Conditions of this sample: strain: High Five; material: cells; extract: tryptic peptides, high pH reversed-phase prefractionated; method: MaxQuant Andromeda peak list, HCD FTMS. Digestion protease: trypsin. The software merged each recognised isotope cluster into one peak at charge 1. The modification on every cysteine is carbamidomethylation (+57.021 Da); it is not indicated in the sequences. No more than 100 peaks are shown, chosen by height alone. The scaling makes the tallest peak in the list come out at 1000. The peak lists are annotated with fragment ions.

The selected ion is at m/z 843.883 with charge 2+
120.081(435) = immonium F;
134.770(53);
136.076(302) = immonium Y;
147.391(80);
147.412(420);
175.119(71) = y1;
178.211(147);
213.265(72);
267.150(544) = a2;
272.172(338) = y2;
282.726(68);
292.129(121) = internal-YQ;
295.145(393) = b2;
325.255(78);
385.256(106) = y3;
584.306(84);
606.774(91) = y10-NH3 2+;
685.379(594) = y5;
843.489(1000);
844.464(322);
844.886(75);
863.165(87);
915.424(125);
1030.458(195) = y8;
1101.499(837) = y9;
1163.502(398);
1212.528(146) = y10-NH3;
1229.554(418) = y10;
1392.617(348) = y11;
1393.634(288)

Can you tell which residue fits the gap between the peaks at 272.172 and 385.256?
Observed difference: 113.084. Matching residue: leucine or isoleucine (L/I). Residue mass: 113.084.

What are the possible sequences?
1. FFYQADDDHYIPR | confident, 99%

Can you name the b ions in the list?
b2.

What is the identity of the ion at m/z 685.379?
Assignment for m/z 685.379: y5, i.e. the last 5 residues (HYIPR), charge 1+.